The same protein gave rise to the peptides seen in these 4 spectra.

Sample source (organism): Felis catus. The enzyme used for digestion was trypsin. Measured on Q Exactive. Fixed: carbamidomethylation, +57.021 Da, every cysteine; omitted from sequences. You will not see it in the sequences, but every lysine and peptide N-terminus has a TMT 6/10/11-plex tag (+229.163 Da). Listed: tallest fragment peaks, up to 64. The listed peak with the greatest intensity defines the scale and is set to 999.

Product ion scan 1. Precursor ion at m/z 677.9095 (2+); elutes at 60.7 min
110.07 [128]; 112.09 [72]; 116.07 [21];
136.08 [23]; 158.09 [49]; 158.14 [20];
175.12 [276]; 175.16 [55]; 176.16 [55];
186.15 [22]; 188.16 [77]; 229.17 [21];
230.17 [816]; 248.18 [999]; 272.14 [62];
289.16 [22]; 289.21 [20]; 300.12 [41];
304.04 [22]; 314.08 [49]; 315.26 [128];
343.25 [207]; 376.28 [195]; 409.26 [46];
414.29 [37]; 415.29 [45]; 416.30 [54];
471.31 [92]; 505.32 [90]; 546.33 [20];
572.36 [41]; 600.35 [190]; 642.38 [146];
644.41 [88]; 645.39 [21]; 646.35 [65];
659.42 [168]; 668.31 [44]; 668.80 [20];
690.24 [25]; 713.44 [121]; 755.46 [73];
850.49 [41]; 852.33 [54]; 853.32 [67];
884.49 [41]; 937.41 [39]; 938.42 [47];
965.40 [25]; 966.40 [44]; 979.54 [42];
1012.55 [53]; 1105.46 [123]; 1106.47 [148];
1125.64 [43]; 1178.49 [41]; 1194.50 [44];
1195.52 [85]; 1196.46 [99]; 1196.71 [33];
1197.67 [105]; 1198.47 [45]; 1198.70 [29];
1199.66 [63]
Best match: LQELHEK
Est. probability: 99%
Could also be: nothing close
Annotation:
| m/z | ion |
|---|---|
| 110.07 | imm H |
| 230.17 | whole tag |
| 315.26 | a1 |
| 343.25 | b1 |
| 376.28 | y1 |
| 471.31 | b2 |
| 505.32 | y2 |
| 572.36 | a3 |
| 600.35 | b3 |
| 642.38 | y3 |
| 713.44 | b4 |
| 755.46 | y4 |
| 850.49 | b5 |
| 884.49 | y5 |
| 979.54 | b6 |
| 1012.55 | y6 |

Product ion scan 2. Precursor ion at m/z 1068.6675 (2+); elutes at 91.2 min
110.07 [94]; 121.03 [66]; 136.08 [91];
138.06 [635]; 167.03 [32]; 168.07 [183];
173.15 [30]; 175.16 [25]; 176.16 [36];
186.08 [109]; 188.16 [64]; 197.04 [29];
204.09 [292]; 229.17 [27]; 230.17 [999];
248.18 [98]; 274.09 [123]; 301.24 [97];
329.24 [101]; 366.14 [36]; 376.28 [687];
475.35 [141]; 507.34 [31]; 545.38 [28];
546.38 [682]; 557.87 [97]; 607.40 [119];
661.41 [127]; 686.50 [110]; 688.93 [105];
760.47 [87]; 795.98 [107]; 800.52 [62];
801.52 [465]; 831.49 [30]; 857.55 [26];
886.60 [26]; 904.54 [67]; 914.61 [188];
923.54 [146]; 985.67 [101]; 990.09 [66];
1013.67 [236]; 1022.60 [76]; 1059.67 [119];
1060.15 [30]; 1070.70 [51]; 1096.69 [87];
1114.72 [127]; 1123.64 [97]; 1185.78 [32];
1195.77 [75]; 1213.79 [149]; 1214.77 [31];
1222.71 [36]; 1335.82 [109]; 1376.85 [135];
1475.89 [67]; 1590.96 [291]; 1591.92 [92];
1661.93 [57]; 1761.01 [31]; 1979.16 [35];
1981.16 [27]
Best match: VKDLVTVYVDAVK
Est. probability: 99%
Could also be: nothing close
Annotation:
| m/z | ion |
|---|---|
| 136.08 | imm Y |
| 230.17 | whole tag |
| 301.24 | a1 |
| 329.24 | b1 |
| 376.28 | y1 |
| 475.35 | y2 |
| 546.38 | y3 |
| 557.87 | b6(2+) |
| 607.40 | b7(2+) |
| 661.41 | y4 |
| 686.50 | b2 |
| 688.93 | b8(2+) |
| 760.47 | y5 |
| 795.98 | b10(2+) |
| 801.52 | b3 |
| 831.49 | b11(2+) |
| 904.54 | y12(2+) |
| 914.61 | b4 |
| 923.54 | y6 |
| 1013.67 | b5 |
| 1022.60 | y7 |
| 1059.67 | prec-18(2+) |
| 1060.15 | prec-17(2+) |
| 1096.69 | b6-18 |
| 1114.72 | b6 |
| 1123.64 | y8 |
| 1195.77 | b7-18 |
| 1213.79 | b7 |
| 1222.71 | y9 |
| 1335.82 | y10 |
| 1376.85 | b8 |
| 1590.96 | b10 |

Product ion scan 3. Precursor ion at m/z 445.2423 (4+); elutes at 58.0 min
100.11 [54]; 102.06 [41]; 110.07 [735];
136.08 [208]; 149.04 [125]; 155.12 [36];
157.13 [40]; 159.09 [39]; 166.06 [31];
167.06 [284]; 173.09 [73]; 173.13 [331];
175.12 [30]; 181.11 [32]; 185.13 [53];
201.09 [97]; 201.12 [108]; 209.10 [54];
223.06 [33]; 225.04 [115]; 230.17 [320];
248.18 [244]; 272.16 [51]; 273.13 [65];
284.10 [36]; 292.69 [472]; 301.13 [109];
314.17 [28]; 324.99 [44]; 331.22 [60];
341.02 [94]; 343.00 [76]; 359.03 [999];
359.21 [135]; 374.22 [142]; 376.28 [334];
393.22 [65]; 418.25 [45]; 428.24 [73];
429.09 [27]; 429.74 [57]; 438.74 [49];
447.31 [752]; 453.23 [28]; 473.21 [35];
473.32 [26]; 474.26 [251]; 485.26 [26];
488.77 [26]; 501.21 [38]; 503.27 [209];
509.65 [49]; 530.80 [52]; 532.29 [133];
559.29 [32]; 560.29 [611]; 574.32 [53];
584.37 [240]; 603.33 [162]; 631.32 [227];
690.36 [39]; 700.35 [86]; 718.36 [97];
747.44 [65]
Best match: ESGGASLAEYHAK
Est. probability: 99%
Could also be: nothing close
Annotation:
| m/z | ion |
|---|---|
| 102.06 | imm E |
| 110.07 | imm H |
| 136.08 | imm Y |
| 157.13 | internal LA-28 |
| 173.09 | internal AE-28 |
| 173.13 | internal SL-28 |
| 181.11 | internal HA-28 |
| 185.13 | internal LA |
| 201.09 | internal AE |
| 201.12 | internal SL |
| 209.10 | internal HA |
| 230.17 | whole tag |
| 272.16 | internal ASL |
| 273.13 | internal YH-28 |
| 292.69 | y3(2+) |
| 301.13 | internal YH |
| 314.17 | internal LAE |
| 331.22 | a1 |
| 359.21 | b1 |
| 374.22 | y4(2+) |
| 376.28 | y1 |
| 418.25 | a2 |
| 428.24 | b2-18 |
| 429.74 | y5-18(2+) |
| 438.74 | y5(2+) |
| 447.31 | y2 |
| 474.26 | y6(2+) |
| 485.26 | b3-18 |
| 501.21 | internal AEYH |
| 503.27 | b3 |
| 530.80 | y7(2+) |
| 532.29 | a4 |
| 560.29 | b4 |
| 574.32 | y8(2+) |
| 584.37 | y3 |
| 603.33 | a5 |
| 631.32 | b5 |
| 690.36 | a6 |
| 700.35 | b6-18 |
| 718.36 | b6 |
| 747.44 | y4 |

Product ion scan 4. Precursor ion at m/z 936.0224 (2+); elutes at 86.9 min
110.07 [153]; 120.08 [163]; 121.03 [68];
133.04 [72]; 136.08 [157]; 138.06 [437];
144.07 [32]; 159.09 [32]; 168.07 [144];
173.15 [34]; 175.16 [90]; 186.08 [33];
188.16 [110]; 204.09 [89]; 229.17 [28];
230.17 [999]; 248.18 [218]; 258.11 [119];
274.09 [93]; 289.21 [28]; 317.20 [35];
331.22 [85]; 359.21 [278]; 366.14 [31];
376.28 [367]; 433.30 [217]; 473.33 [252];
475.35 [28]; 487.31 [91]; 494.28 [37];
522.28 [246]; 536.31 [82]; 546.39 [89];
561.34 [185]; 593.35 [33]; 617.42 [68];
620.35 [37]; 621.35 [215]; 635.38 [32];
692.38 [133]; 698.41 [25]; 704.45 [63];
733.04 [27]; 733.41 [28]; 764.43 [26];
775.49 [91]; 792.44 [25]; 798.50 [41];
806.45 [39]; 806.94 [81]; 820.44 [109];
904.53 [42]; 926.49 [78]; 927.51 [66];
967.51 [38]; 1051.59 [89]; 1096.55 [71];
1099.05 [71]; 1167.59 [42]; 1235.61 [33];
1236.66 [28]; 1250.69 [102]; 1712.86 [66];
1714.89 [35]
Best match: EYVAQFEASALGK
Est. probability: 99%
Could also be: nothing close
Annotation:
| m/z | ion |
|---|---|
| 120.08 | imm F |
| 136.08 | imm Y |
| 230.17 | whole tag |
| 331.22 | a1 |
| 359.21 | b1 |
| 376.28 | y1 |
| 433.30 | y2 |
| 494.28 | a2 |
| 522.28 | b2 |
| 546.39 | y3 |
| 593.35 | a3 |
| 617.42 | y4 |
| 621.35 | b3 |
| 692.38 | b4 |
| 704.45 | y5 |
| 775.49 | y6 |
| 792.44 | a5 |
| 820.44 | b5 |
| 904.53 | y7 |
| 927.51 | prec-17(2+) |
| 967.51 | b6 |
| 1051.59 | y8 |
| 1096.55 | b7 |
| 1167.59 | b8 |
| 1250.69 | y10 |

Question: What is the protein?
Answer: Apolipoprotein A-I (APOA1, A0ABI7YH13).

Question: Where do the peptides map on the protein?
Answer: VKDLVTVYVDAVK (84-96), EYVAQFEASALGK (101-113), LQELHEK (207-213), ESGGASLAEYHAK (256-268).

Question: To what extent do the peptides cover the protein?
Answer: 15% (46 of 316 residues).